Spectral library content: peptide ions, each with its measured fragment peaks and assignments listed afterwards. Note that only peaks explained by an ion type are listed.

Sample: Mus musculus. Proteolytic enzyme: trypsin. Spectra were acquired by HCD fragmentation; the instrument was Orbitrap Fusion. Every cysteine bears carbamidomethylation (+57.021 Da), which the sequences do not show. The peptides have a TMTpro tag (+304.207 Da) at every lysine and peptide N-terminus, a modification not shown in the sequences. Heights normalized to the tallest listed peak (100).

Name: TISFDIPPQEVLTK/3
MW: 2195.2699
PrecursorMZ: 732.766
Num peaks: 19
120.081 7 Imm-F
305.215 23 cleaved tag
323.172 8 PPQ internal
355.161 6 PQE internal
406.265 5 b(1)
451.321 37 y(1)
452.215 28 PPQE internal
519.349 8 b(2)
551.284 12 PPQEV internal
552.369 32 y(2)
606.378 6 b(3)
608.369 43 y(8)++
665.454 23 y(3)
764.522 15 y(4)
868.477 100 b(5)
893.565 7 y(5)
953.566 8 a(6)
981.561 43 b(6)
1118.680 5 y(7)
P(correct): 0.99

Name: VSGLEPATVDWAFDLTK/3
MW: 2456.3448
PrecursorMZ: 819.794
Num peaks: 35
120.081 8 Imm-F
141.103 4 PA-CO internal
159.092 38 Imm-W
169.098 8 PA internal
173.129 4 TV-CO internal
201.124 5 TV internal
227.103 2 EP internal
252.135 21 PAT-H2O internal
270.146 12 PAT internal
274.120 5 DW-CO internal
302.114 7 DW internal
305.216 6 cleaved tag
316.151 5 TVD internal
334.141 4 AFD internal
373.152 4 DWA internal
404.285 11 b(1)
451.322 38 y(1)
484.241 18 PATVD internal
491.320 4 b(2)
520.221 2 DWAF internal
548.339 7 b(3)
552.370 39 y(2)
633.427 4 a(4)
661.423 16 b(4)
665.454 15 y(3)
762.471 8 y(4)-H2O
780.480 19 y(4)
790.465 100 b(5)
909.541 3 y(5)-H2O
927.549 22 y(5)
958.554 12 b(7)
998.586 8 y(6)
1041.592 11 b(8)-H2O
1059.600 9 b(8)
1273.697 29 b(10)
P(correct): 0.99

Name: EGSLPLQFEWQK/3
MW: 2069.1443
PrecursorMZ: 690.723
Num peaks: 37
101.071 10 Imm-Q
102.055 5 Imm-E
120.081 30 Imm-F
159.092 55 Imm-W
183.149 28 LP-CO internal
211.144 21 LP internal
248.139 7 QF-CO internal
249.124 7 FE-CO internal
259.108 6 FE-H2O internal
276.134 5 QF internal
277.118 10 FE internal
281.680 7 y(2)-NH3++
305.215 15 cleaved tag
315.145 6 WQ internal
339.203 51 PLQ internal
387.167 6 QFE-H2O internal
405.177 6 QFE internal
434.260 14 b(1)
451.322 100 y(1)
491.279 6 b(2)
550.320 8 a(3)
560.302 19 b(3)-H2O
561.369 10 y(2)-H2O
562.354 27 y(2)-NH3
578.313 73 b(3)
579.381 56 y(2)
615.319 5 PLQFE internal
673.387 23 b(4)-H2O
765.461 46 y(3)
788.449 9 b(5)
873.542 7 a(6)
876.493 7 y(4)-H2O
894.503 18 y(4)
901.535 34 b(6)
1029.594 24 b(7)
1041.574 16 y(5)
1305.706 7 b(9)
P(correct): 0.99